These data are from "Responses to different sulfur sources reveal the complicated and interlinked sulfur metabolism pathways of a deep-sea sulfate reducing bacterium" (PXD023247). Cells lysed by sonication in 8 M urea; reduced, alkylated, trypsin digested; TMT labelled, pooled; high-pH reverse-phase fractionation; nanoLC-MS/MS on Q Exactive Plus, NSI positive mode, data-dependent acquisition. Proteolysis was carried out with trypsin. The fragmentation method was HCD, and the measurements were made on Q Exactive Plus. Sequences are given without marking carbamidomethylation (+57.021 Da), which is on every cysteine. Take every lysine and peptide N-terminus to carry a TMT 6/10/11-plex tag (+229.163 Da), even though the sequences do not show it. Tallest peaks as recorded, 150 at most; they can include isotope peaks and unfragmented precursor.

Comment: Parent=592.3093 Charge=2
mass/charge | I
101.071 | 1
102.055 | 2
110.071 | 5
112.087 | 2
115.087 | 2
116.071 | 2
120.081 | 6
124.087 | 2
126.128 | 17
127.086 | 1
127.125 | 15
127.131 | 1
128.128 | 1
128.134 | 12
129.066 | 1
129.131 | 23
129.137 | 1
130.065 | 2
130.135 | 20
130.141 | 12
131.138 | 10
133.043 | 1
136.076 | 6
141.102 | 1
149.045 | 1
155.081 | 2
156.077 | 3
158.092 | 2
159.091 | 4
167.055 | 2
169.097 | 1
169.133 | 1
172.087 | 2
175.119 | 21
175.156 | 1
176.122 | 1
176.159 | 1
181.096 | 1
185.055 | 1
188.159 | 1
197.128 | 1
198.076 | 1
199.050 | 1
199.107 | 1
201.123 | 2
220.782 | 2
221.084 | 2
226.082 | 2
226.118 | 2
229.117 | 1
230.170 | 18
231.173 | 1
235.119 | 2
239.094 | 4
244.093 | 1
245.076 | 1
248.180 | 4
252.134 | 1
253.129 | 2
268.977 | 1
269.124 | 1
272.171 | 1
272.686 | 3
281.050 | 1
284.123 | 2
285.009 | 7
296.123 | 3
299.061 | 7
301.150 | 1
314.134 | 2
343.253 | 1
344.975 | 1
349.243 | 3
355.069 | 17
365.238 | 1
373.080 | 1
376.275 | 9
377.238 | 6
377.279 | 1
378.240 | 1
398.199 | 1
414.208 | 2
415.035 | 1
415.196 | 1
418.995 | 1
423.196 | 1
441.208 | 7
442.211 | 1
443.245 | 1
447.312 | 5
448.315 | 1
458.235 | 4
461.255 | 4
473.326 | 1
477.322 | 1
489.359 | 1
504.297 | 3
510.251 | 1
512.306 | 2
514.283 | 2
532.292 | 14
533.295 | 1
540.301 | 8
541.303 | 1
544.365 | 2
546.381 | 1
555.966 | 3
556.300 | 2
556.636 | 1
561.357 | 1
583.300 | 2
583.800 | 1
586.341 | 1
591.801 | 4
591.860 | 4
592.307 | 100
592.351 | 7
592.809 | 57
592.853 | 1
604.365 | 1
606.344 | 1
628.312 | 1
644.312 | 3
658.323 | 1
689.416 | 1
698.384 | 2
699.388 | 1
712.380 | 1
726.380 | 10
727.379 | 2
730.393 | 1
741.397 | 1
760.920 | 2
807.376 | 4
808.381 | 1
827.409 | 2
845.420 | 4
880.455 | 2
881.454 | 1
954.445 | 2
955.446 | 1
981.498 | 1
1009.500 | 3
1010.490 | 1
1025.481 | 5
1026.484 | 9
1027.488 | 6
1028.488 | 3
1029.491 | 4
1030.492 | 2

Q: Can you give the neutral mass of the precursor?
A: The expression (m/z − 1.00728) × 2 evaluates to 1182.604 Da.

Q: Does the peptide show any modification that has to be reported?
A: No reportable modification.

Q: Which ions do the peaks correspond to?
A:
- y1, 175.119
- y4, 458.235
- y5, 644.312
- y6, 807.376
- b1, 377.238
- b2, 540.301
- b3, 726.380
- b5, 880.455
- b6, 1009.500
- y1-NH3, 158.092
- y4-NH3, 441.208
- a1, 349.243
- a2, 512.306
- a3, 698.384
- a6, 981.498
- parent-H2O++, 583.300
- parent++, 592.307
- int PGE, 284.123
- immonium E, 102.055
- immonium R-NH3, 112.087
- immonium F, 120.081
- immonium Y, 136.076
- immonium W, 159.091
- whole tag, 230.170
- reporter ion, 126.128
- reporter ion, 127.125
- reporter ion, 127.131
- reporter ion, 128.128
- reporter ion, 128.134
- reporter ion, 129.131
- reporter ion, 129.137
- reporter ion, 130.135
- reporter ion, 130.141
- reporter ion, 131.138
- y1 M+1, 176.122
- whole tag M+1, 231.173
- b1 M+1, 378.240
- y4-NH3 M+1, 442.211
- b2 M+1, 541.303
- parent-H2O++ M+1, 583.800
- parent++ M+1, 592.809
- a3 M+1, 699.388
- b3 M+1, 727.379
- y6 M+1, 808.381
- b5 M+1, 881.454

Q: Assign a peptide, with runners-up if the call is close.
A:
1. FYWPGER - strong, 95%